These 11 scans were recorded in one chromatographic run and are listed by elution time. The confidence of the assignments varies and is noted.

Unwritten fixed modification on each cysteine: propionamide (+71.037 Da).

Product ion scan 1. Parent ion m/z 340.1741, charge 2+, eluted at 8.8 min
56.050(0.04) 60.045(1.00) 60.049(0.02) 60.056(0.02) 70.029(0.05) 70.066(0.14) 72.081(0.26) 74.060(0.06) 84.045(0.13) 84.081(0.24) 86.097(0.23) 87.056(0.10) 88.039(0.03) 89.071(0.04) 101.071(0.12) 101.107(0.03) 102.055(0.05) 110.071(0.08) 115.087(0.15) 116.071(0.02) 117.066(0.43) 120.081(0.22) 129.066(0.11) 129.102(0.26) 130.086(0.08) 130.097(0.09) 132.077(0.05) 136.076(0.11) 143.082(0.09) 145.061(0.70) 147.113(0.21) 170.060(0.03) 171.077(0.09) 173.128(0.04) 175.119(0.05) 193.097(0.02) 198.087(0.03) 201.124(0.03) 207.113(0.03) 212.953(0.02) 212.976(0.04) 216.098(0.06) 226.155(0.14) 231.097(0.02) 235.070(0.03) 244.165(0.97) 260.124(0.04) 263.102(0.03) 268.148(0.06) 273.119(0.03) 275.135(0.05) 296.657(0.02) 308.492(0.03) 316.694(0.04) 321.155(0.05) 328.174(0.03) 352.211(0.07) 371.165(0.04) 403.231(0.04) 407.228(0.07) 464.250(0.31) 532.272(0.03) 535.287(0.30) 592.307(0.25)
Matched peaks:
m/z 147.113: y1 +K
m/z 244.165: y2 +P
m/z 407.228: y3 +Y
m/z 464.250: y4 +G
m/z 535.287: y5 +A
m/z 268.148: y5²⁺
m/z 592.307: y6 +G
m/z 296.657: y6²⁺
m/z 145.061: b2 +SG
m/z 216.098: b3 +A
m/z 273.119: b4 +G
m/z 129.102: y1-H2O
m/z 130.086: y1-NH3
m/z 226.155: y2-H2O
m/z 198.087: b3-H2O
m/z 60.045: a1
m/z 117.066: a2
m/z 101.071: int(GA-CO)
m/z 129.066: int(GA)
m/z 70.066: Imm-P
m/z 84.081: Imm-K-NH3
m/z 101.107: Imm-K
m/z 136.076: Imm-Y
What it could be:
1. SGAGYPK [99%]
Formula: C30H46N8O10

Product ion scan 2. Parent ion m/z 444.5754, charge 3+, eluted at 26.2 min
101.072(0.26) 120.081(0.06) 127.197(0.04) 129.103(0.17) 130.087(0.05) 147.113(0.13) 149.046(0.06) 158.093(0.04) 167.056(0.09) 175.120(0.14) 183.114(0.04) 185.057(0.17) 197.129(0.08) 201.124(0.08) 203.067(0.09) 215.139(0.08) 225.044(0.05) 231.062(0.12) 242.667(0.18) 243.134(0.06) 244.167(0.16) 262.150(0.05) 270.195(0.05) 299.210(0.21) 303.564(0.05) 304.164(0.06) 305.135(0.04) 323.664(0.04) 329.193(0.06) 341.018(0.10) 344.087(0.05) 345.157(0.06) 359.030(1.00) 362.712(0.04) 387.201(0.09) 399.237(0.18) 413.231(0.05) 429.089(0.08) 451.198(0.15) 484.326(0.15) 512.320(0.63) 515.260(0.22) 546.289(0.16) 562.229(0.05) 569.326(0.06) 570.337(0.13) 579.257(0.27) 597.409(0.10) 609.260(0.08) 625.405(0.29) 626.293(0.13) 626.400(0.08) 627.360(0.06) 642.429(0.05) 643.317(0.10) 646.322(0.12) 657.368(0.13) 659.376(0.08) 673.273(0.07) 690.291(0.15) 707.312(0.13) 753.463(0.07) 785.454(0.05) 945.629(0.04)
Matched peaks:
m/z 175.120: y1 +R
m/z 304.164: y2 +E
m/z 451.198: y3 +M[+15.9949]
m/z 579.257: y4 +Q
m/z 707.312: y5 +Q
m/z 270.195: b2 +IR
m/z 399.237: b3 +E
m/z 512.320: b4 +L
m/z 625.405: b5 +L
m/z 753.463: b6 +Q
m/z 158.093: y1-NH3
m/z 387.201: y3-CH4SO
m/z 515.260: y4-CH4SO
m/z 562.229: y4-NH3
m/z 643.317: y5-CH4SO
m/z 690.291: y5-NH3
m/z 345.157: y5-H2O²⁺
m/z 484.326: a4
m/z 597.409: a5
m/z 101.072: Imm-Q
What it could be:
1. IRELLQQM[+15.9949]ER [99%]
Formula: C55H98N18O18S

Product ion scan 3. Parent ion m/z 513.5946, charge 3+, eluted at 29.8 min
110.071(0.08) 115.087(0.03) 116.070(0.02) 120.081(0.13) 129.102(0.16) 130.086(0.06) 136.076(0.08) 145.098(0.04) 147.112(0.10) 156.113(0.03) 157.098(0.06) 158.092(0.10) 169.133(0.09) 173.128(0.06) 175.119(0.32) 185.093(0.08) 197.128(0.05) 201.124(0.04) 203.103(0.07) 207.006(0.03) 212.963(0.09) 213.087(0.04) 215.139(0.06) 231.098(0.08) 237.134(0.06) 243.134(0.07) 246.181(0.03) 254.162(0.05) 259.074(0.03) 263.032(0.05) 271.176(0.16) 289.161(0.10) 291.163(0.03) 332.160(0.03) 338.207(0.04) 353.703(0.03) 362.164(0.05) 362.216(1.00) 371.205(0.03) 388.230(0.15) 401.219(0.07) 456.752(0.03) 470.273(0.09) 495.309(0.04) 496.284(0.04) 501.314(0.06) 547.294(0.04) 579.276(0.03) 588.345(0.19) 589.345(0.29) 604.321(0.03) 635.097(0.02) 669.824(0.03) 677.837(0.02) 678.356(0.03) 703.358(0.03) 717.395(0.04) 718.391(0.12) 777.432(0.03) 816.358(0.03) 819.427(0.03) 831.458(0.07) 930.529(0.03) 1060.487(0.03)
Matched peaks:
m/z 175.119: y1 +R
m/z 470.273: y4 +PPT
m/z 362.216: y6²⁺ +PR
m/z 547.294: y10²⁺
m/z 604.321: y11²⁺ +N
m/z 677.837: y12²⁺ +F
m/z 185.093: b2 +SP
m/z 332.160: b3 +F
m/z 816.358: b8
m/z 158.092: y1-NH3
m/z 353.703: y6-NH3²⁺
m/z 157.098: a2
m/z 120.081: Imm-F
What it could be:
1. SPFNGPTDPRPPTR [90%]
Formula: C67H103N21O21

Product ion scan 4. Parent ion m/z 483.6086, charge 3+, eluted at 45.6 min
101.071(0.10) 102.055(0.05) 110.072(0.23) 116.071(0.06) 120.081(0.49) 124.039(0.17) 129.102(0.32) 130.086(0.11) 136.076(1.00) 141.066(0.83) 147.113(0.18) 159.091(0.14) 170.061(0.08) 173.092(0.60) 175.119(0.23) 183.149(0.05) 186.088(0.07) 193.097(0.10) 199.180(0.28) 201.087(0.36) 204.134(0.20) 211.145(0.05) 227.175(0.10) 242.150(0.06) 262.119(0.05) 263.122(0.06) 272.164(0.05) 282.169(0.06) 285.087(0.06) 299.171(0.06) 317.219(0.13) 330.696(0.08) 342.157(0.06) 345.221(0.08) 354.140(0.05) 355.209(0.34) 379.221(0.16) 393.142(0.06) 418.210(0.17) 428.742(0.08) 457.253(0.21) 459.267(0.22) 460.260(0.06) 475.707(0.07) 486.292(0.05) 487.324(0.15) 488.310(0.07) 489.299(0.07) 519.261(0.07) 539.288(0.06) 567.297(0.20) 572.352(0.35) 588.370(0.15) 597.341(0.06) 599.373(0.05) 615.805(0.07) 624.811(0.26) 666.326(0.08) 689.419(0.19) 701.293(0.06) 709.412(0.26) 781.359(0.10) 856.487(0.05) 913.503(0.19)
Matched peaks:
m/z 147.113: y1 +K
m/z 204.134: y2 +G
m/z 317.219: y3 +I
m/z 487.324: y5 +GL
m/z 588.370: y6 +T
m/z 689.419: y7 +T
m/z 227.175: b2 +IL
m/z 597.341: b6
m/z 129.102: y1-H2O
m/z 130.086: y1-NH3
m/z 539.288: y11-NH3²⁺
m/z 199.180: a2
m/z 299.171: int(LQG)
m/z 101.071: Imm-Q
m/z 136.076: Imm-Y
What it could be:
1. ILQGQGYTTGLIGK [99%]
Formula: C65H109N17O20

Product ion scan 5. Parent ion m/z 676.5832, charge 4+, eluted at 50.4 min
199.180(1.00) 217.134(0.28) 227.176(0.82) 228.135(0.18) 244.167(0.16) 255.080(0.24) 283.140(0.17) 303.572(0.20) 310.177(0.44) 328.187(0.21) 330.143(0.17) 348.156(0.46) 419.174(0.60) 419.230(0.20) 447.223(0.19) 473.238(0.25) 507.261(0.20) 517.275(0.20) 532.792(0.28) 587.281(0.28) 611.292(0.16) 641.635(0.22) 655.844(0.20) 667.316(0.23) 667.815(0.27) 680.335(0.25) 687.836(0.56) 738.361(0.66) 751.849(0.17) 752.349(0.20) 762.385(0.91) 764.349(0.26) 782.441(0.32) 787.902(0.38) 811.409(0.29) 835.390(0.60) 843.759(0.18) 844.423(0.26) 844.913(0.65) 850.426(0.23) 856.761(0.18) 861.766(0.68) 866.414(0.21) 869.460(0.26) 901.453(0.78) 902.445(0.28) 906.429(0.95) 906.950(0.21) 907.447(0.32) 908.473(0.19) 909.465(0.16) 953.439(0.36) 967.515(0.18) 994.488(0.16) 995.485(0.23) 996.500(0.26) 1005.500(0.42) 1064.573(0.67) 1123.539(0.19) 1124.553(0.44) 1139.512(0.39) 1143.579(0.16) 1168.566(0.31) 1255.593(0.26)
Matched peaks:
m/z 310.177: y2 +YK
m/z 473.238: y3 +Y
m/z 782.441: y6 +PVL
m/z 967.515: y8 +AN
m/z 1064.573: y9 +P
m/z 532.792: y9²⁺
m/z 762.385: y20³⁺
m/z 811.409: y21³⁺ +F
m/z 843.759: y22³⁺ +P
m/z 419.174: b3 +CPF
m/z 751.849: b13²⁺
m/z 283.140: int(PAN)
m/z 667.316: int(PSRPDN)
m/z 752.349: b13²⁺ isotope
What it could be:
1. CPFPSRPDNGFVNHPANPVLYYK [90%]
Formula: C125H179N33O33S
Looks chimeric with: VLDASWYSPGTR, charge 2, m/z 676.33; its peaks: b3 328.187, y5 517.275, y6 680.335, y7 866.414, y10 1139.512

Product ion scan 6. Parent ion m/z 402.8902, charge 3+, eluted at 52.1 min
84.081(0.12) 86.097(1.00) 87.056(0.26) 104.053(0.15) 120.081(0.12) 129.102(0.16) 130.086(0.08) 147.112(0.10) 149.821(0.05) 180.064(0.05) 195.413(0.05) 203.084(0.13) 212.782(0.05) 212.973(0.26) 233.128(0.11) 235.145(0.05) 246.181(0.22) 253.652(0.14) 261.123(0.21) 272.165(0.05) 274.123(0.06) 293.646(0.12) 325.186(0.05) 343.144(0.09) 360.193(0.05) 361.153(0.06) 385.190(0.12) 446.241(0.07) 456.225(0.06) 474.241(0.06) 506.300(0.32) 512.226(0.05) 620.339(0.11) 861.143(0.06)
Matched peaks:
m/z 147.112: y1 +K
m/z 246.181: y2 +V
m/z 506.300: y4 +PY
m/z 253.652: y4²⁺
m/z 620.339: y5 +N
m/z 203.084: b2 +MA
m/z 274.123: b3 +A
m/z 361.153: b4 +S
m/z 474.241: b5 +L
m/z 129.102: y1-H2O
m/z 130.086: y1-NH3
m/z 343.144: b4-H2O
m/z 456.225: b5-H2O
m/z 446.241: a5
m/z 233.128: int(PY-CO)
m/z 261.123: int(PY)
m/z 325.186: int(LNP)
m/z 360.193: int(PYV)
m/z 84.081: Imm-K-NH3
m/z 86.097: Imm-L/I
m/z 87.056: Imm-N
m/z 104.053: Imm-M
What it could be:
1. MAASLLNPYVK [99%]
Formula: C55H91N13O15S

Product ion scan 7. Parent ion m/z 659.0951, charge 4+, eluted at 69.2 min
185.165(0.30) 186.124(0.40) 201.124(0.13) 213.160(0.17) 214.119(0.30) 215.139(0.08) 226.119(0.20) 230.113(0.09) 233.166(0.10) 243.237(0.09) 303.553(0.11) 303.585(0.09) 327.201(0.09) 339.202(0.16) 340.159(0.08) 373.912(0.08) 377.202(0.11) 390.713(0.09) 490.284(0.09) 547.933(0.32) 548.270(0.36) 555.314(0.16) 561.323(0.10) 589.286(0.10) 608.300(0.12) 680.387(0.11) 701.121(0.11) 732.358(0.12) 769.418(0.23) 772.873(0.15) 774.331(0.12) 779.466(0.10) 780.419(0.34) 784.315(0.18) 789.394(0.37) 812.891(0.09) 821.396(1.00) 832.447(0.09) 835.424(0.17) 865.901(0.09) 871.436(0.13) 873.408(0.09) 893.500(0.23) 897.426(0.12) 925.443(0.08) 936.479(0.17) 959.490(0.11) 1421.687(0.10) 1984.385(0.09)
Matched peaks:
m/z 377.202: y3 +TEK
m/z 490.284: y4 +L
m/z 561.323: y5 +A
m/z 769.418: y7 +AH
m/z 608.300: y11²⁺
m/z 772.873: y16²⁺
m/z 821.396: y17²⁺ +P
m/z 547.933: y17³⁺
m/z 214.119: b2 +NV
m/z 327.201: b3 +L
m/z 555.314: b5 +LD
m/z 780.419: b7 +PQ
m/z 893.500: b8 +L
m/z 789.394: y17-CH4SO²⁺
m/z 812.891: y17-NH3²⁺
m/z 186.124: a2
m/z 185.165: int(VL-CO)
m/z 213.160: int(VL)
m/z 215.139: int(LT)
m/z 226.119: int(PQ)
m/z 339.202: int(PQL)
m/z 340.159: int(PGGGA)
m/z 548.270: y17³⁺ isotope
What it could be:
1. NVLLDPQLVPGGGASEM[+15.9949]AVAHALTEK [90%]
Formula: C114H189N31O38S

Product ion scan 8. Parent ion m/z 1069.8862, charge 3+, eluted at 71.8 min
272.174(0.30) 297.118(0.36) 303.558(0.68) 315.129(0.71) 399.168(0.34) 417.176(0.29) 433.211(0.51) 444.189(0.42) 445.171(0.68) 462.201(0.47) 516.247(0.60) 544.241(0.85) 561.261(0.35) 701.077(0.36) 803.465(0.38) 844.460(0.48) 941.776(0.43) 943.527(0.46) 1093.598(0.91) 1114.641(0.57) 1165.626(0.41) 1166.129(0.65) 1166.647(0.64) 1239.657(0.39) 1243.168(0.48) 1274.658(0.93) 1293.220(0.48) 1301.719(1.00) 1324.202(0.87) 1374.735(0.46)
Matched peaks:
m/z 844.460: y8
m/z 943.527: y9 +V
m/z 1301.719: y13
m/z 1093.598: y21²⁺
m/z 1165.626: y23²⁺ +GS
m/z 1274.658: y25²⁺ +AM[+15.9949]
m/z 1324.202: y26²⁺ +V
m/z 315.129: b3 +QGE
m/z 462.201: b4 +F
m/z 561.261: b5 +V
m/z 297.118: b3-H2O
m/z 444.189: b4-H2O
m/z 445.171: b4-NH3
m/z 544.241: b5-NH3
m/z 1166.129: y23²⁺ isotope
What it could be:
1. QGEFVVAM[+15.9949]GSPFALQNTITSGIVSSAQRPAK [90%]
Formula: C140H227N39O45S

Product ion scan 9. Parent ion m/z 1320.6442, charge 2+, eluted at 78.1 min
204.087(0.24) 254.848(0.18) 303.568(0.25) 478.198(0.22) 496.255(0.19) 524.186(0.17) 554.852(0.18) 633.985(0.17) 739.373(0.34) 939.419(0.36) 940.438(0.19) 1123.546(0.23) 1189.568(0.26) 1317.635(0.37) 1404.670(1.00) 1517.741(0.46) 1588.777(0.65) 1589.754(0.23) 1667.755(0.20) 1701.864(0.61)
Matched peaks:
m/z 496.255: y3 +YWK
m/z 739.373: y6 +GSV
m/z 1189.568: y10
m/z 1317.635: y12 +GA
m/z 1404.670: y13 +S
m/z 1517.741: y14 +L
m/z 1588.777: y15 +A
m/z 1701.864: y16 +L
m/z 478.198: b5
m/z 939.419: b9
m/z 1123.546: b11 +LA
What it could be:
1. ASGFDFSQVLALSGAGQQHGSVYWK [90%]
Formula: C120H174N32O36

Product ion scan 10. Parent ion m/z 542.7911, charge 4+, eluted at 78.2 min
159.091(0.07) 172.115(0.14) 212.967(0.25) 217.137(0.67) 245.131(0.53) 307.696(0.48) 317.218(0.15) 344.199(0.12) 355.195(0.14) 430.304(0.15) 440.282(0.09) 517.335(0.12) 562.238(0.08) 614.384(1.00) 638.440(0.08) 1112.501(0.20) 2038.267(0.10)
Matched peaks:
m/z 317.218: y3 +GLK
m/z 430.304: y4 +L
m/z 517.335: y5 +S
m/z 614.384: y6 +P
m/z 307.696: y6²⁺
m/z 245.131: b2 +ML
m/z 344.199: b3 +V
m/z 217.137: a2
m/z 355.195: int(AVPS)
m/z 159.091: Imm-W
What it could be:
1. MLVSSEDVLHSWAVPSLGLK [90%]
Formula: C98H158N24O29S

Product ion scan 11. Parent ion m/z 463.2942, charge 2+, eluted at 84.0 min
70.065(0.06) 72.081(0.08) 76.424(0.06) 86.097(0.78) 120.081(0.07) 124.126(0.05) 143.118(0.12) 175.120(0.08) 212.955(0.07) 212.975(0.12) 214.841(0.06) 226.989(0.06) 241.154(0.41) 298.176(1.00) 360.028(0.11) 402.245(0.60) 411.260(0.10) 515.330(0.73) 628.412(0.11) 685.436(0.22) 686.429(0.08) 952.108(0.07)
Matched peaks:
m/z 175.120: y1 +R
m/z 628.412: y6
m/z 298.176: b3 +TPV
m/z 70.065: Imm-P
m/z 72.081: Imm-V
m/z 86.097: Imm-L/I
What it could be:
1. TPVAVVLAR [75%]

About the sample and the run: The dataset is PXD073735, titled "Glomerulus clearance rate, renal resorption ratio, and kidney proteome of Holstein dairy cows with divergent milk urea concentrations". Biological source: Bos taurus. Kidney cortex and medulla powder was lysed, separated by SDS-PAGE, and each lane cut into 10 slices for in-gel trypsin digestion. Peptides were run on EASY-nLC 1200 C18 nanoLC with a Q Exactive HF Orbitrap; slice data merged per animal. Sample details: strain: German Holstein; material: kidney cortex and medulla; medium: total mixed ration, 15% crude protein. Proteolytic enzyme: trypsin. These spectra were measured on Q Exactive HF.